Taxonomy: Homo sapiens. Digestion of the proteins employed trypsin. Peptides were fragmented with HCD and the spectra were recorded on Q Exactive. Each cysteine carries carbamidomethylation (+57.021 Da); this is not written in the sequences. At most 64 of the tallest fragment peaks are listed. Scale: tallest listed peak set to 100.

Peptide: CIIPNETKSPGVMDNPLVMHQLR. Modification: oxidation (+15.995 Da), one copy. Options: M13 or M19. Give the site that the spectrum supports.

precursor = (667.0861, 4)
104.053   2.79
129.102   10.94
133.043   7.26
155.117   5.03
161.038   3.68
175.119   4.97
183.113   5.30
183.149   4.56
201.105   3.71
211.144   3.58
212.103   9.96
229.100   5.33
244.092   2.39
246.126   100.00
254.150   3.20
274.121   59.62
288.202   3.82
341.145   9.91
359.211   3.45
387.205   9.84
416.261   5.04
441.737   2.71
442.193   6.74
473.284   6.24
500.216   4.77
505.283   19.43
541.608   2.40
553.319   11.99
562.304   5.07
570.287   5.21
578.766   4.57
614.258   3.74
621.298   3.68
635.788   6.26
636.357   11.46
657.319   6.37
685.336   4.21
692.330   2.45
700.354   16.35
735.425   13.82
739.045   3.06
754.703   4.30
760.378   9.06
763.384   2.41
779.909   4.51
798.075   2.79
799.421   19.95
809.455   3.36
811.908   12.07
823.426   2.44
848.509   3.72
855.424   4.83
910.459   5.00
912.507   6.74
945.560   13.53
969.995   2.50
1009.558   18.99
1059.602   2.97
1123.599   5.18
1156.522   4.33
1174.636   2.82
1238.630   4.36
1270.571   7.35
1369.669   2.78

The residue carrying it is M19: CIIPNETKSPGVMDNPLVM[Oxidation]HQLR. Checked against y8++ at 505.283, y6+ at 799.421 and y8+ at 1009.558: M19 fits, no fit for M13.

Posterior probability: 0.99
Matched peaks: 175.119 y1+, 288.202 y2+, 416.261 y3+, 553.319 y4+, 700.354 y5+, 799.421 y6+, 912.507 y7+, 1009.558 y8+, 505.283 y8++, 1123.599 y9+, 562.304 y9++, 1238.630 y10+, 1369.669 y11+, 685.336 y11++, 763.384 y13++, 811.908 y14++, 541.608 y14+++, 855.424 y15++, 969.995 y17++, 760.378 y20+++, 798.075 y21+++, 274.121 b2+, 387.205 b3+, 636.357 y5-CH4SO+, 735.425 y6-CH4SO+, 848.509 y7-CH4SO+, 945.560 y8-CH4SO+, 473.284 y8-CH4SO++, 1059.602 y9-CH4SO+, 1174.636 y10-CH4SO+, 779.909 y14-CH4SO++, 823.426 y15-CH4SO++, 910.459 y16-H2O++, 133.043 a1+, 246.126 a2+, 359.211 a3+, 183.149 internal IP-CO, 211.144 internal IP, 212.103 internal PN, 244.092 internal NE, 254.150 internal PGV, 341.145 internal PNE, 442.193 internal PNET, 500.216 internal PGVMD, 570.287 internal PNETK, 614.258 internal PGVMDN, 657.319 internal PNETKS, 104.053 imm. M